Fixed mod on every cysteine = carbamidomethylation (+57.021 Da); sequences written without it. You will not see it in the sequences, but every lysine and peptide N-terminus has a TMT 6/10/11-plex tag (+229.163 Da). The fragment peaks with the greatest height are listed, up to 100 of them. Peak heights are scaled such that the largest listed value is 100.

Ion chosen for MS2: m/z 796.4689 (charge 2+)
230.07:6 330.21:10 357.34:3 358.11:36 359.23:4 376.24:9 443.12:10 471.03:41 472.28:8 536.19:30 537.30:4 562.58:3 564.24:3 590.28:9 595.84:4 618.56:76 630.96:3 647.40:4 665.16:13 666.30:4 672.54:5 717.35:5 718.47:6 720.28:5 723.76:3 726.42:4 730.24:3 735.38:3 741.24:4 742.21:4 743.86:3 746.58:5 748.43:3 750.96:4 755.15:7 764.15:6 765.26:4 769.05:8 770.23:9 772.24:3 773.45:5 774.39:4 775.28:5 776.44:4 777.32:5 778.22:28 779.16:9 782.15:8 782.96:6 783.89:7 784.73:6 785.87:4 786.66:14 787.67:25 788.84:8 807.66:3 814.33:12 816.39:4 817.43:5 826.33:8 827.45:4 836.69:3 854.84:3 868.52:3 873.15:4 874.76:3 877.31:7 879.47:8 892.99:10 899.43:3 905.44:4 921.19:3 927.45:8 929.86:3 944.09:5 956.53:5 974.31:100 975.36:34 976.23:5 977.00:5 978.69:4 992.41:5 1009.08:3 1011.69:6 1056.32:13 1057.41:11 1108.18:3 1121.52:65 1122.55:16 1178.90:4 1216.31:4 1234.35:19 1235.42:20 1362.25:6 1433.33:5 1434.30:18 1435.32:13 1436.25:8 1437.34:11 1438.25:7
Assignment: QIFPVLECK
Probability: 0.99
Not ruled out: n/a
Formula: C68[13C]8H124N14[15N]2O18S | Mass error: +1.5 ppm | Intensity explained: 56% | Bonds covered: 8 of 8 | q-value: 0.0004 | Protein match: ATP-dependent RNA helicase SUPV3L1, mitochondrial (Supv3l1, Q80YD1) | Location: 168-176 | Organism: Mus musculus | Observed mass: 1590.923 Da | Stretches of unproven order: none
Peaks accounted for: y1 at 376.24, y2 at 536.19, y3 at 665.16, y4 at 778.22, y5 at 877.31, y6 at 974.31, y7 at 1121.52, y8 at 1234.35, b1 at 358.11, b2 at 471.03, b3 at 618.56, b5 at 814.33, b6 at 927.45, b7 at 1056.32, a1 at 330.21, a2 at 443.12, a3 at 590.28, y2 isotope at 537.30, y3 isotope at 666.30, y4 isotope at 779.16, y6 isotope at 975.36, b7 isotope at 1057.41, y7 isotope at 1122.55

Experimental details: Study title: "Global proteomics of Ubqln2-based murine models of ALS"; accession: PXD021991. Species in the dataset: Homo sapiens and Mus musculus. Recorded for this sample: material: hippocampus; tmt channels: Ubqln2 knockout and wild type littermates mixed; method: TMT10-plex SPS-MS3, Orbitrap Fusion; fraction: 5. Protein cleavage by trypsin. For these spectra the fragmentation method was CID. Fragments were measured at unit resolution, so match them within 0.5 m/z.